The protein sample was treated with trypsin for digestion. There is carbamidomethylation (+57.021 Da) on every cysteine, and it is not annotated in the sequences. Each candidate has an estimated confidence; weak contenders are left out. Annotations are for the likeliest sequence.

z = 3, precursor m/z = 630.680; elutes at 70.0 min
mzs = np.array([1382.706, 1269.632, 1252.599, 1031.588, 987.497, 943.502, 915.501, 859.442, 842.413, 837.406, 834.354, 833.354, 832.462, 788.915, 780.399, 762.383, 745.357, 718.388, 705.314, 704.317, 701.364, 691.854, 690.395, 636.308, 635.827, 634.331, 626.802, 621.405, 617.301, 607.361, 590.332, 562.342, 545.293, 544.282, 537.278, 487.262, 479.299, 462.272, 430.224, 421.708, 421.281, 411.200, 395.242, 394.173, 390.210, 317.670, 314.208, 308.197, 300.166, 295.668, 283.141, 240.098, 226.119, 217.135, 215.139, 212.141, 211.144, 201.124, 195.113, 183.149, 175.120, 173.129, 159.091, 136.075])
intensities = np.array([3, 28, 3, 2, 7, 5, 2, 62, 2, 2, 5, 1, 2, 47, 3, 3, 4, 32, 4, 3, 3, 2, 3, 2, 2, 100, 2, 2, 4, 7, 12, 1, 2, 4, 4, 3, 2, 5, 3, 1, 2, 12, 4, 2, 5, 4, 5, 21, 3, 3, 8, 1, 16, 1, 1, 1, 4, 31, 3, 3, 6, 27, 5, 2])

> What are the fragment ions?
a2 (173.129), y1 (175.120), int IP-CO (183.149), int PP (195.113), b2 (201.124), int IP (211.144), int QP (226.119), int PGQ (283.141), int IPP (308.197), b3 (314.208), y5++ (317.670), y3 (390.210), int PGQQ (411.200), int LIPP (421.281), y7-NH3++ (421.708), y7++ (430.224), int PPLPG (462.272), y4 (537.278), int PPLPGQ (590.332), y5-NH3 (617.301), y11-NH3++ (626.802), y5 (634.331), int PGQQPQ (636.308), y6-NH3 (745.357), y6 (762.383), y14-NH3++ (780.399), y14++ (788.915), y7-NH3 (842.413), y7 (859.442), y8 (987.497), b10 (1031.588), y11-NH3 (1252.599), y11 (1269.632), y12 (1382.706)

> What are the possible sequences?
SLIPPLPGQQPQPFTNR
How sure: firm, 99%
Probable co-eluting peptide: GGWETILGIQECGPSQR (3+), giving y4 (487.262), y5 (544.282), y6 (704.317), y7 (833.354)